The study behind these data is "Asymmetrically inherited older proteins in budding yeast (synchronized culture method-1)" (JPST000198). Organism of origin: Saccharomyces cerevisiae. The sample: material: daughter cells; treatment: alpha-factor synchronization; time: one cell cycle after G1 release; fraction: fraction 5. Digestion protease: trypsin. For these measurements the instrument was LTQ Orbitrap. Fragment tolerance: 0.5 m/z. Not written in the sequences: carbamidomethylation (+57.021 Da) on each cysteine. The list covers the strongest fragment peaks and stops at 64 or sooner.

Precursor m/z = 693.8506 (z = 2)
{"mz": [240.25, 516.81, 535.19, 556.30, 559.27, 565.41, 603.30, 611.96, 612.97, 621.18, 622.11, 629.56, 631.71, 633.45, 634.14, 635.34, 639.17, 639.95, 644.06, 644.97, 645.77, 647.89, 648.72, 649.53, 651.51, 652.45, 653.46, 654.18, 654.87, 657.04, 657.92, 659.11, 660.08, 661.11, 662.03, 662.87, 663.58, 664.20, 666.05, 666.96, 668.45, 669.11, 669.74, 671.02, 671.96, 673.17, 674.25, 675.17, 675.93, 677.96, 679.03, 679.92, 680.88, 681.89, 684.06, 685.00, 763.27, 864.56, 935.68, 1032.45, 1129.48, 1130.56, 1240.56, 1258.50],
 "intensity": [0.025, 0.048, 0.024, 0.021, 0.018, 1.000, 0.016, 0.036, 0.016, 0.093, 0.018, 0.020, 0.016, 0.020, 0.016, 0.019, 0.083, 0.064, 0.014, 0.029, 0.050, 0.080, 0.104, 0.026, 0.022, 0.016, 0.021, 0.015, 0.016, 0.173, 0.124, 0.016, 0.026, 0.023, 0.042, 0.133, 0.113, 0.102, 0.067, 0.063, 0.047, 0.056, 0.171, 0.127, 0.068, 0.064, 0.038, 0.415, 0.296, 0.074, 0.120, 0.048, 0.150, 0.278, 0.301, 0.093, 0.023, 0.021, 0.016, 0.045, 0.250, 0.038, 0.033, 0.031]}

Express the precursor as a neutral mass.
Multiplying (m/z − 1.00728) by 2 gives a neutral mass of 1385.687 Da.

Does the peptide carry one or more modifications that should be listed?
No, none.

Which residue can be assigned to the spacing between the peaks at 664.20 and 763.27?
Gap of 99.07 observed, consistent with residue mass 99.07 for valine (V).

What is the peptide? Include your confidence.
KEPPATVEECVK
Probability correct: 0.99

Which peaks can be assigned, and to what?
y(4) 535.19, y(5) 664.20, y(6) 763.27, y(7) 864.56, y(9) 1032.45, y(9)^2 516.81, y(10) 1129.48, y(10)^2 565.41, y(11) 1258.50, b(2)-H2O 240.25, y(10) isotope 1130.56

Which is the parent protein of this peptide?
Proteasome subunit alpha type-4 (PRE6, P40303), residues 182 to 193.

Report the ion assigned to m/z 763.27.
m/z: 763.27 | Ion: y(6) | Description: the last 6 residues (VEECVK), charge 1+

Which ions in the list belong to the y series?
y4, y5, y6, y7, y9, y10 and y11.